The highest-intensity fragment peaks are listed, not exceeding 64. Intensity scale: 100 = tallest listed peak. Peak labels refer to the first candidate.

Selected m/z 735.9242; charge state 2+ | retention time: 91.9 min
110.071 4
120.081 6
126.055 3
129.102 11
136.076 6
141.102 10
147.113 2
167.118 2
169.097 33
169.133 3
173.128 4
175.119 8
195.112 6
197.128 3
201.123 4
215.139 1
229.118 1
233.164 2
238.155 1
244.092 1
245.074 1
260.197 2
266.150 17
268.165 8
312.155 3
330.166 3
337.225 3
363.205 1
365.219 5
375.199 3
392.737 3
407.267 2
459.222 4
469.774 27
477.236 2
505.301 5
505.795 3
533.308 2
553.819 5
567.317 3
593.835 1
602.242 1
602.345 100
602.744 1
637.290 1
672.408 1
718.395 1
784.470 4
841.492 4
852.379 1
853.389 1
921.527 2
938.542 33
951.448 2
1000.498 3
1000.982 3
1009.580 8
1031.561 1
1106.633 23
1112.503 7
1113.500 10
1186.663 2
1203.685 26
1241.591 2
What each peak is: {"y1 +R": 175.119, "y7": 784.470, "y7++": 392.737, "y8 +G": 841.492, "y9 +P": 938.542, "y9++": 469.774, "y10 +A": 1009.580, "y11 +P": 1106.633, "y11++": 553.819, "y12 +P": 1203.685, "y12++": 602.345, "b2 +PA": 169.097, "b3 +V": 268.165, "b4 +P": 365.219, "b6 +PA": 533.308, "y12-NH3": 1186.663, "y12-NH3++": 593.835, "a2": 141.102, "a4": 337.225, "internal PP-CO": 167.118, "internal VP-CO": 169.133, "internal PP": 195.112, "internal VP": 197.128, "internal LT": 215.139, "internal PPA": 266.150, "internal PPAP": 363.205}
Assignment: PAVPPAPGPGQLTLR, confident, 99%
PTMs: none | Molecular formula: C67H111N19O18 | Taxon: Mus musculus | Measured neutral mass: 1469.834 Da

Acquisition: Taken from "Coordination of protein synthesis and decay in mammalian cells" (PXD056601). The sample originates from Mus musculus. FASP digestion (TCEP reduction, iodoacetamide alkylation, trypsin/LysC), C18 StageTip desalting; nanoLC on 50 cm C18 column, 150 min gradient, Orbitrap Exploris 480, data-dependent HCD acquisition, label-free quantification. The sample was digested using trypsin. Recorded with HCD fragmentation (instrument: Orbitrap Exploris 480).